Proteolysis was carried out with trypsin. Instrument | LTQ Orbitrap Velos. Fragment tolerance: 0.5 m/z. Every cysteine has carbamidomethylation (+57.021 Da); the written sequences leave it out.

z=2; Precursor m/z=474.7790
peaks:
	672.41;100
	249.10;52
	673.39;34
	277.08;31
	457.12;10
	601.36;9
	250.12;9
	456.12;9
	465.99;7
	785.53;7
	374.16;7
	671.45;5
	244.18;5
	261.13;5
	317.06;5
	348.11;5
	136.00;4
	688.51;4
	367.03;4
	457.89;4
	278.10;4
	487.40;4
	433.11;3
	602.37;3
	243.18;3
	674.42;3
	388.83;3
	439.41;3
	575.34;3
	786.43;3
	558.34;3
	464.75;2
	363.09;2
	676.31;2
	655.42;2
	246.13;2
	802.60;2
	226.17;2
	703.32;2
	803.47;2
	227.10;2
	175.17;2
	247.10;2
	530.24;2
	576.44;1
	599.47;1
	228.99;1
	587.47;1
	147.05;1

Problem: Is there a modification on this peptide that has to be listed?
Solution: No modifications to list.

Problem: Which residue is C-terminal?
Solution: It is lysine (K).

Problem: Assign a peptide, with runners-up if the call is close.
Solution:
1) YLANLLNK, confident

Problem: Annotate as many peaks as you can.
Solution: 243.18 is y2-H2O | 249.10 is a2 | 261.13 is y2 | 277.08 is b2 | 348.11 is b3 | 374.16 is y3 | 487.40 is y4 | 558.34 is b5-NH3 | 575.34 is b5 | 601.36 is y5 | 602.37 is y5 13C | 655.42 is y6-NH3 | 671.45 is b6-NH3 | 672.41 is y6 | 673.39 is y6 13C | 688.51 is b6

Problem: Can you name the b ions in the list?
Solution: b2, b3, b5 and b6.